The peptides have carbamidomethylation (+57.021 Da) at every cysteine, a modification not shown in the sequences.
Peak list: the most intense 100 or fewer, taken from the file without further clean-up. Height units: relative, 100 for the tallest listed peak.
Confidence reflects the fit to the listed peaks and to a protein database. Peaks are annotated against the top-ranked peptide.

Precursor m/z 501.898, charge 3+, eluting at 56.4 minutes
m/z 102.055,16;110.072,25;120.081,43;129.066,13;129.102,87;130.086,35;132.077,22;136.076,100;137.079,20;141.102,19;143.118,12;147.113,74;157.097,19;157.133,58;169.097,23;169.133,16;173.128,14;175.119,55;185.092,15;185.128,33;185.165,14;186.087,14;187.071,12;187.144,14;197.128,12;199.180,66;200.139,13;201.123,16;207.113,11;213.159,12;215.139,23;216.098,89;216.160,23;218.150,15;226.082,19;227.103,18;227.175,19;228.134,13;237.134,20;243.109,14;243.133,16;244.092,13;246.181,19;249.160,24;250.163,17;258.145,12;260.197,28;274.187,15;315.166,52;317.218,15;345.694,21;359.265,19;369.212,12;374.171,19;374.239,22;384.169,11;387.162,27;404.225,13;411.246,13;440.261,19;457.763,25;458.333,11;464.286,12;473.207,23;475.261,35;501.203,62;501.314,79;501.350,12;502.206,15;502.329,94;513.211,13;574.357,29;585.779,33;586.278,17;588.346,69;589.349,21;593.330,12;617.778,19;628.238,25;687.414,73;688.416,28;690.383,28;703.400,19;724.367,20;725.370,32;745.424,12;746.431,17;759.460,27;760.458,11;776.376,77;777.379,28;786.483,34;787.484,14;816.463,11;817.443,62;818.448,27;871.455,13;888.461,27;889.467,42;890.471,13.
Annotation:
102.055 → immonium E
110.072 → immonium H
120.081 → immonium F
129.102 → y(1)-H2O
130.086 → y(1)-NH3
147.113 → y(1)
200.139 → y(2)-H2O
201.123 → y(2)-NH3
218.150 → y(2)
237.134 → b(2)
317.218 → y(3)
345.694 → y(6) 2+
384.169 → b(3)
464.286 → y(4)
513.211 → b(4)
593.330 → y(5)
628.238 → b(5)
690.383 → y(6)
Proposed sequence: HVM[Oxidation]EDADPEFVAK - firm, 99%
Theoretical neutral mass: 1502.6711 Da
Cleavages seen: 10 of 12
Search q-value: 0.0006
Measured neutral mass: 1502.672 Da
Order not shown by the fragments: H1-V2, A6-D7

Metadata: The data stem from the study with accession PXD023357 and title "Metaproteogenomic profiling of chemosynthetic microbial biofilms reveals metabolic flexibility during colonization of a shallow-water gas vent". Sample conditions: organism: microbial mat metagenome (Epsilon- and Gammaproteobacteria); material: filamentous microbial biofilm; setting: shallow-water marine gas vent, about 3 m depth; extract: total protein, Laemmli buffer and urea, in-gel trypsin digest; method: label-free nanoLC-MS/MS, C18, Q Exactive HF, data-dependent acquisition. Enzymatic digestion was performed using trypsin.